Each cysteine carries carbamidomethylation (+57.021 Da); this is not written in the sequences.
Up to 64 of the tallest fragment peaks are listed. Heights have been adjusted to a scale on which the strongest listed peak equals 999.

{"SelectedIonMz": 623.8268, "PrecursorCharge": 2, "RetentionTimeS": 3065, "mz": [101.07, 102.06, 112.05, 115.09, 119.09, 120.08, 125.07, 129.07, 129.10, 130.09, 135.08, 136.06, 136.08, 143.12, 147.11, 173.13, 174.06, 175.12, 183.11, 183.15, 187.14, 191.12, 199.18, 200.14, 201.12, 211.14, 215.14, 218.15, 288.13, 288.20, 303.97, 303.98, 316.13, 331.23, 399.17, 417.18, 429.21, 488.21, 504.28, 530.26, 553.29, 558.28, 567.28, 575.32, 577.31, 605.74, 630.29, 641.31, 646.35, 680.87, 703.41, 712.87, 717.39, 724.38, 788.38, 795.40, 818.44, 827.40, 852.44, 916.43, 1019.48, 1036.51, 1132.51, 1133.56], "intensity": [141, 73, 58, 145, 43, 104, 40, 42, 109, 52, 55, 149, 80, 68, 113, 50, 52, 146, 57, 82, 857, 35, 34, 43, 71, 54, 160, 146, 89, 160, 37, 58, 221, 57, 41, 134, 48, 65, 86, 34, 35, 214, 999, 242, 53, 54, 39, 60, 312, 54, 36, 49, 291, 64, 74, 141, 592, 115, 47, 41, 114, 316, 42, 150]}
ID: IPW(+31.99)TAAASELR, probability 90%
PTMs: dioxidation on W3
Molecular formula: C55H87N15O18
Theoretical neutral mass: 1245.6354 Da
Share of listed intensity explained: 52%
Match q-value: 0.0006
Protein match: SRA stem-loop-interacting RNA-binding protein, mitochondrial (Slirp, Q9D8T7)
Position in protein: 26-36
Observed mass: 1245.639 Da
Stretches of unproven order: S8-E9
Peak annotations:
ion	m/z
y1	175.12
y2	288.20
y4	504.28
y5	575.32
y6	646.35
y7	717.39
y8	818.44
y9	1036.51
y10	1133.56
y10(2+)	567.28
b2	211.14
b3	429.21
b4	530.26
y9-NH3	1019.48
a2	183.15
int. PW(+31.99)-CO	288.13
int. PW(+31.99)	316.13
int. PW(+31.99)T-H2O	399.17
int. PW(+31.99)T	417.18
int. PW(+31.99)TA	488.21
int. PW(+31.99)TAAA	630.29
imm. E	102.06

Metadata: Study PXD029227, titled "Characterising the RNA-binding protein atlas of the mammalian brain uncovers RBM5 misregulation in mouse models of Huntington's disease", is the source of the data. Species: Mus musculus. Sample conditions: material: brain hemisphere dissociated cells; genotype: wild type (R6/2 littermate); treatment: UV cross-linked (254 nm); extract: oligo(dT) pull-down of RNA-bound peptides; method: Q Exactive HF, C18 nanoLC, DDA. Peptides were generated by digestion with trypsin. The experiment used HCD for fragmentation.